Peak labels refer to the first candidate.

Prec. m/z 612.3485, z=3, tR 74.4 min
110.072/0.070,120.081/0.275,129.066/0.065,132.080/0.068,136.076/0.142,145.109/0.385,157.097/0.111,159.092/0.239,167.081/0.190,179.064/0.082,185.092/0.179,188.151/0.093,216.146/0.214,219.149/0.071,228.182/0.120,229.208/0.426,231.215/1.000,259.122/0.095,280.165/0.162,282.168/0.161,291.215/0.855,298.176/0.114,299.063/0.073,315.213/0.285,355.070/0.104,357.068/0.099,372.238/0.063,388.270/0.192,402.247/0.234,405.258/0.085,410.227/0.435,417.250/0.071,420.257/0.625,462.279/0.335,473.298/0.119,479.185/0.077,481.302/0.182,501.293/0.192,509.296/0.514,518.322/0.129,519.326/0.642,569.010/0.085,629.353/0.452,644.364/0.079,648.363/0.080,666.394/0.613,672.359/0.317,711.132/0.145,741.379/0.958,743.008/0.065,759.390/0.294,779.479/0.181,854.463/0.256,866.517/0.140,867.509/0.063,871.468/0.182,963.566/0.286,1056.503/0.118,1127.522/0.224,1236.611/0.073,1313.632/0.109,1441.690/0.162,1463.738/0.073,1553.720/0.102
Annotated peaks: b5-18 741.379, y1 291.215, y3 519.326, y2 420.257, y4 666.394, b3 509.296, b2 410.227, cleaved tag 145.109, b4 672.359, b5 759.390, y7 963.566, immonium F 120.081, b6-18 854.463, y2-18 402.247, internal PS-18 167.081, a3 481.302, y5 779.479, internal PS 185.092, internal SIP-18 280.165, b1 282.168, immonium Y 136.076, y6 866.517, internal SIP 298.176, internal PS-28 157.097, a4 644.364, immonium H 110.072
Best hit: (+144.10)-HQVYSIPSLFVEK(+144.10) (almost certain)
Modifications: an iTRAQ 4-plex tag on the N-terminus and an iTRAQ 4-plex tag on K13 | Molecular formula: C81[13C]6H135N19[15N]2O22 | Calculated monoisotopic mass: 1834.0233 Da | Error: +0.2 ppm | Residues the ladder does not order: none

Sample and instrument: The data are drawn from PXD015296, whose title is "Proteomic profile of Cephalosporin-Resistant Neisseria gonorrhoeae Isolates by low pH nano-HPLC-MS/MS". The material is from Neisseria gonorrhoeae. Experimental condition: material: cells; medium: GC agar; time: 20 h growth; extract: whole-cell lysate, tryptic peptides; itraq channels: reference strain ATCC 49226 (114) and three cephalosporin-resistant clinical isolates (115, 116, 117). Protein digestion was performed with trypsin. These spectra were measured on Q Exactive.